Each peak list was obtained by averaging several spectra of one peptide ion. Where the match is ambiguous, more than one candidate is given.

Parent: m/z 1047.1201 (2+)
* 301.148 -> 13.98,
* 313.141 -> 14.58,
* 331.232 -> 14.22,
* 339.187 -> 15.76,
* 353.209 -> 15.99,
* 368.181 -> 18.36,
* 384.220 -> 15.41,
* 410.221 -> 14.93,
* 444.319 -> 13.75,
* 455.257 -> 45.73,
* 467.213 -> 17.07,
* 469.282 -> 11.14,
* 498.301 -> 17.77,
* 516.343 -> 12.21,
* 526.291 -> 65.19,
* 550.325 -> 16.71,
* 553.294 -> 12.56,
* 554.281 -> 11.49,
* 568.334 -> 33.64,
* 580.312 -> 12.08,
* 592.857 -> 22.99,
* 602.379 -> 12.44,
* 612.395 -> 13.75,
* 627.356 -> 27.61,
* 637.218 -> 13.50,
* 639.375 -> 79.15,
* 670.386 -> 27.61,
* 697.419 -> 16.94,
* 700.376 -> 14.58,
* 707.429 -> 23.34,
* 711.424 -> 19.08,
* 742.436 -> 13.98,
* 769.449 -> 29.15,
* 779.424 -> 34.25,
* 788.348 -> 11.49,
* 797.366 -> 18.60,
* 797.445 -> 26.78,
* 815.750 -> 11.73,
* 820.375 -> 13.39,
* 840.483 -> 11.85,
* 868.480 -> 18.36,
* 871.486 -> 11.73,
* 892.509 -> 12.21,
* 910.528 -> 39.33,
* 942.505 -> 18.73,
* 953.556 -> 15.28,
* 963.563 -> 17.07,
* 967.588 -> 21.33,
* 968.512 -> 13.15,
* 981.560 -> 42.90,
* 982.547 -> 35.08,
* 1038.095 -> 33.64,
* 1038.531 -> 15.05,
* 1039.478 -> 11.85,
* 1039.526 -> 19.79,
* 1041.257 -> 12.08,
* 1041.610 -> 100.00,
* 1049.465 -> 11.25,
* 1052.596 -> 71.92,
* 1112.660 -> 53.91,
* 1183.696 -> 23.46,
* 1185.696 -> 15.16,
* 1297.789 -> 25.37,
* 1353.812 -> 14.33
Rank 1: GALAAAALTGLAAPSAAISAILAK - very high, 99%
Bond coverage: 12 of 23
Order not shown by the fragments: G1-A5, P14-I18, S19-A20, L22-K24
Assignments:
mz,ion
331.232,y(3)
444.319,y(4)
602.379,y(6)
1041.610,y(11)
1112.660,y(12)
1183.696,y(13)
1353.812,y(15)
384.220,b(5)
455.257,b(6)
526.291,b(7)
639.375,b(8)
797.445,b(10)
910.528,b(11)
981.560,b(12)
1052.596,b(13)
779.424,b(10)-H2O
892.509,b(11)-H2O
963.563,b(12)-H2O
498.301,a(7)
769.449,a(10)
953.556,a(12)
1038.095,prec-H2O++
353.209,LAAP internal
982.547,b(12) M+1

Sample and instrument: Sampled organism(s): Zea mays. Ion dissociation was performed by CID.